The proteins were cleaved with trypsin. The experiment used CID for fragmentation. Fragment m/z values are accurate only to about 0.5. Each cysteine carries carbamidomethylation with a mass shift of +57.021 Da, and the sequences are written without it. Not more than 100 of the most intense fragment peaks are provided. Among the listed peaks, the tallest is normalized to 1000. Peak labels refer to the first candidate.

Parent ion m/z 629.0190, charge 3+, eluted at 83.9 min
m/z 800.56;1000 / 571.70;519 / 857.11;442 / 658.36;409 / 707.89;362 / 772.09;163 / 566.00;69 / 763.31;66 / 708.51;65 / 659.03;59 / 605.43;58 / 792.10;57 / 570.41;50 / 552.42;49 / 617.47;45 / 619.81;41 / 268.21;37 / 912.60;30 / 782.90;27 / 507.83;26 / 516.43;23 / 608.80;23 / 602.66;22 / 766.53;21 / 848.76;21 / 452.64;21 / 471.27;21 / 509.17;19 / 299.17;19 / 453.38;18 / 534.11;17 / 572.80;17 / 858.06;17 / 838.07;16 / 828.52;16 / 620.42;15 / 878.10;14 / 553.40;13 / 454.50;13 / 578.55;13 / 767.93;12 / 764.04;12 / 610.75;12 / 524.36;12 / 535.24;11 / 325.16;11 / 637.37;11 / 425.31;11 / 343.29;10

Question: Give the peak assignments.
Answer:
766.53 y7
516.43 y9²⁺
658.36 y12²⁺
707.89 y13²⁺
772.09 y14²⁺
800.56 y15²⁺
857.11 y16²⁺
571.70 y16³⁺
471.27 b5
570.41 b6
268.21 b3-H2O

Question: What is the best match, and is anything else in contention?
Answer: ATIGQVGNLQHELVNVGK(+8) (secure)